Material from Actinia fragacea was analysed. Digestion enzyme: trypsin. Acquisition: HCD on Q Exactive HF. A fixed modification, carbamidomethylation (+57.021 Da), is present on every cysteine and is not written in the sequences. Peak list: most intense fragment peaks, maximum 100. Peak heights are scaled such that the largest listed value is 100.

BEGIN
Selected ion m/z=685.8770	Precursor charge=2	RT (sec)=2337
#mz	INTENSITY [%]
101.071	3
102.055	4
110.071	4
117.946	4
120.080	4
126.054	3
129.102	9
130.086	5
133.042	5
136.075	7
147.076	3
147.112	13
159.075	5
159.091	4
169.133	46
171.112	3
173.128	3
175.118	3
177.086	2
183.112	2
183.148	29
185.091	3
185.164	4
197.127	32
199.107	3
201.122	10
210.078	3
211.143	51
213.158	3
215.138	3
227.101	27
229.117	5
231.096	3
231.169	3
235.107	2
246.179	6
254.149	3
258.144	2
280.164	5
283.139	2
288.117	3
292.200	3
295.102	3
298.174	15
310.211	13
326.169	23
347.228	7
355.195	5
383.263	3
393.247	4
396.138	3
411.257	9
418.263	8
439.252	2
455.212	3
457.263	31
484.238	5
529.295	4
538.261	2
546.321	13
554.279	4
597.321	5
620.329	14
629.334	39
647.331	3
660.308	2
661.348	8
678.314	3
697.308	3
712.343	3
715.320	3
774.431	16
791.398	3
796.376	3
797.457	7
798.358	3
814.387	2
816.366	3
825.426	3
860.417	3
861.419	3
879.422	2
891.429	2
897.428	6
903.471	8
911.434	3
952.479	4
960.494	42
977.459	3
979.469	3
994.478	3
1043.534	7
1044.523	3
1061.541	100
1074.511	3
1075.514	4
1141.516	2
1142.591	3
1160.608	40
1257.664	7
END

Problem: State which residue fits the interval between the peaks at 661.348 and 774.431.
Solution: Difference 113.083, in line with leucine or isoleucine (L/I) (residue mass 113.084).

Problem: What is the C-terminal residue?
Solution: Lysine (K).

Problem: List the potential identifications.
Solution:
1) LPVTGELDQATVK	confident

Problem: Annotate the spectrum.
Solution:
* 147.112 = y1
* 246.179 = y2
* 347.228 = y3
* 418.263 = y4
* 546.321 = y5
* 661.348 = y6
* 774.431 = y7
* 903.471 = y8
* 960.494 = y9
* 1061.541 = y10
* 1160.608 = y11
* 1257.664 = y12
* 629.334 = y12++
* 211.143 = b2
* 310.211 = b3
* 411.257 = b4
* 597.321 = b6
* 825.426 = b8
* 129.102 = y1-H2O
* 130.086 = y1-NH3
* 529.295 = y5-NH3
* 1043.534 = y10-H2O
* 1044.523 = y10-NH3
* 1142.591 = y11-H2O
* 620.329 = y12-H2O++
* 292.200 = b3-H2O
* 393.247 = b4-H2O
* 183.148 = a2
* 383.263 = a4
* 159.075 = internal TG
* 169.133 = internal PV-CO
* 173.128 = internal VT-CO
* 183.112 = internal VT-H2O
* 197.127 = internal PV
* 201.122 = internal VT
* 229.117 = internal LD
* 258.144 = internal VTG
* 280.164 = internal PVT-H2O
* 288.117 = internal TGE
* 298.174 = internal PVT
* 355.195 = internal PVTG
* 484.238 = internal PVTGE
* 101.071 = immonium Q
* 102.055 = immonium E

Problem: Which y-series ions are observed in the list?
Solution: y1, y2, y3, y4, y5, y6, y7, y8, y9, y10, y11 and y12.